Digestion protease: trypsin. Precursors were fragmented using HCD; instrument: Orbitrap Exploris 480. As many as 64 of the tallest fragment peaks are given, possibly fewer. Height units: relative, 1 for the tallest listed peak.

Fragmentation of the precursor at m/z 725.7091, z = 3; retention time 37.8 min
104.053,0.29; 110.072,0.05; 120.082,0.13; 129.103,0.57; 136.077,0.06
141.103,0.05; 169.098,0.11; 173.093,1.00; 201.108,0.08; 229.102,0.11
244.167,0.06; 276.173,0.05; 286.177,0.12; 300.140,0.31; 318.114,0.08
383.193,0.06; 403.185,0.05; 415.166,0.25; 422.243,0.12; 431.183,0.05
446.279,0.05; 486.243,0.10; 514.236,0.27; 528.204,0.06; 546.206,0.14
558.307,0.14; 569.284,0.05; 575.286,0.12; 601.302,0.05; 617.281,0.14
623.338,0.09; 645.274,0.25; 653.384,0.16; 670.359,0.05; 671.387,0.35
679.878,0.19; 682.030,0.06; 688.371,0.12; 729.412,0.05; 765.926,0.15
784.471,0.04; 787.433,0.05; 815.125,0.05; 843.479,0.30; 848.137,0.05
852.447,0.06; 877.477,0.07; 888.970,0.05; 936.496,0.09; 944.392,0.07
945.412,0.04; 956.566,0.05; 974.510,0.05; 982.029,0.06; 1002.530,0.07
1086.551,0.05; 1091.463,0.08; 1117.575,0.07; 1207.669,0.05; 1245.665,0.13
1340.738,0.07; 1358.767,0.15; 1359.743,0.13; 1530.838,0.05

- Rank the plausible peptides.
  1) MPAMDVPSDFKLPQGFKLPG	high, 99%

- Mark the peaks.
  104.05 imm M; 120.08 imm F; 141.10 int(PA-CO); 169.10 int(PA); 173.09 y2; 201.11 a2; 229.10 b2; 276.17 int(FK); 286.18 y3; 300.14 b3; 318.11 int(AMD); 403.19 a4; 415.17 int(PAMD); 422.24 y8^2; 431.18 b4; 446.28 int(GFKL); 514.24 int(PAMDV); 528.20 b5-H2O; 546.21 b5; 558.31 int(PQGFK); 575.29 int(PSDFK); 617.28 a6; 645.27 b6; 682.03 y19^3; 688.37 int(PSDFKL); 765.93 y14^2; 843.48 y8; 944.39 b9; 956.57 y9; 1091.46 b10; 1530.84 y14